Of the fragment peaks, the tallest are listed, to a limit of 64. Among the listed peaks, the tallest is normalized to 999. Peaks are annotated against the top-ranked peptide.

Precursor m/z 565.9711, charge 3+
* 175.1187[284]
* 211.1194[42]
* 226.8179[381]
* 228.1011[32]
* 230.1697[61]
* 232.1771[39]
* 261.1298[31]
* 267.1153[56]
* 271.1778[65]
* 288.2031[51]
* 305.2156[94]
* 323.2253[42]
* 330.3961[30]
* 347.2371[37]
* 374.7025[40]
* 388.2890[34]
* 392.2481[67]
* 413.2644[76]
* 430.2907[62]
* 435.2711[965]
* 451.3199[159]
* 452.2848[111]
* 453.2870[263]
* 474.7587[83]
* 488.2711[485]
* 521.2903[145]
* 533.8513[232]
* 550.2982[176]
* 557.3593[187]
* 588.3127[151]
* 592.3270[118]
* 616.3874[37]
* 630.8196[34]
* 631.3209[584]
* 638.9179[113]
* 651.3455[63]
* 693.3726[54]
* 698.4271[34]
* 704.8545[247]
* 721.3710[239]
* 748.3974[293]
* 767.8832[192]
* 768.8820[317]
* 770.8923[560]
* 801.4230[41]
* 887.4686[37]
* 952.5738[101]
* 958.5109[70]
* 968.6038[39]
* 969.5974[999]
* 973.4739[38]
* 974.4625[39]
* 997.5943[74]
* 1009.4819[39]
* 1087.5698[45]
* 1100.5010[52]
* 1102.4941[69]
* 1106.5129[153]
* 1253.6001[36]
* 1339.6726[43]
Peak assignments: y3 (435.2711), b9(2+) (631.3209), y8(2+) (488.2711), y6 (748.3974), y1 (175.1187), b10(2+) (704.8545), b4 (721.3710), y4 (550.2982), y10(2+) (588.3127), b2 (521.2903), b3 (592.3270), intact tag (305.2156), b6(2+) (474.7587), y8-NH3 (958.5109), b1 (392.2481), y2-NH3 (271.1778), y5 (651.3455), a4 (693.3726), y2 (288.2031), y6(2+) (374.7025), y7-NH3 (887.4686)
Top hit: [TMTpro]-SEAEARPTN[Deamidated]FIR - confident
PTMs: a TMTpro tag on the N-terminus and deamidation on N9
Calculated monoisotopic mass: 1694.8912 Da
Precursor error: +0.1 ppm
Cleavages seen: 10 of 11
Neutral mass: 1694.891 Da
Order not fixed by the main ion series: A5-R6

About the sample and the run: Enzyme used for proteolysis: trypsin. The spectra were recorded on Orbitrap Fusion Lumos.